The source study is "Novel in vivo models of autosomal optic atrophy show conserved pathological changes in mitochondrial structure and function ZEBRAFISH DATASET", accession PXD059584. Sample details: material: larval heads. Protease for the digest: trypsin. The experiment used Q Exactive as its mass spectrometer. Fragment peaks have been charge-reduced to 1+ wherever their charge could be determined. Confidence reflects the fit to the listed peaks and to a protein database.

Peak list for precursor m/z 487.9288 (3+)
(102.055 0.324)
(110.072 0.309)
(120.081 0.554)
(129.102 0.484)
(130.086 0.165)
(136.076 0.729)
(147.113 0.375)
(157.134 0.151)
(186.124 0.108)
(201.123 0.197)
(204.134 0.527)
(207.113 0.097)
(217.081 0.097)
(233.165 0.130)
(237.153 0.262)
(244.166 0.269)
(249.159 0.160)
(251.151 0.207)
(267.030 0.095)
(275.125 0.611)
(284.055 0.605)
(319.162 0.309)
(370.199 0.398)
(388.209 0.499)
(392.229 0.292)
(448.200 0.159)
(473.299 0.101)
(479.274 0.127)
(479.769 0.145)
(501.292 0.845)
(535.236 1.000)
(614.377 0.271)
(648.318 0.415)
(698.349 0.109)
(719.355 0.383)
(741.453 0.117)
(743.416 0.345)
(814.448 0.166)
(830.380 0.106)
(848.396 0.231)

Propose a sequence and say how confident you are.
{"HHLLIEALSEDGK": "99%"}

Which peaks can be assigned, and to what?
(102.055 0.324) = immonium E
(110.072 0.309) = immonium H
(120.081 0.554) = unknown
(129.102 0.484) = y1-H2O
(130.086 0.165) = y1-NH3
(136.076 0.729) = unknown
(147.113 0.375) = y1
(157.134 0.151) = unknown
(186.124 0.108) = y2-H2O
(201.123 0.197) = LS internal
(204.134 0.527) = y2
(207.113 0.097) = unknown
(217.081 0.097) = SE internal
(233.165 0.130) = unknown
(237.153 0.262) = unknown
(244.166 0.269) = unknown
(249.159 0.160) = unknown
(251.151 0.207) = b4 2+
(267.030 0.095) = unknown
(275.125 0.611) = b2
(284.055 0.605) = unknown
(319.162 0.309) = y3
(370.199 0.398) = b3-H2O
(388.209 0.499) = b3
(392.229 0.292) = unknown
(448.200 0.159) = y4
(473.299 0.101) = a4
(479.274 0.127) = unknown
(479.769 0.145) = unknown
(501.292 0.845) = b4
(535.236 1.000) = y5
(614.377 0.271) = b5
(648.318 0.415) = y6
(698.349 0.109) = unknown
(719.355 0.383) = y7
(741.453 0.117) = unknown
(743.416 0.345) = b6
(814.448 0.166) = b7
(830.380 0.106) = y8-H2O
(848.396 0.231) = y8

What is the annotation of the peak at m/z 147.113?
m/z 147.113 is identified as y1, representing the last residue (K), charge 1+.

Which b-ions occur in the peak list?
b2, b3, b4, b5, b6 and b7.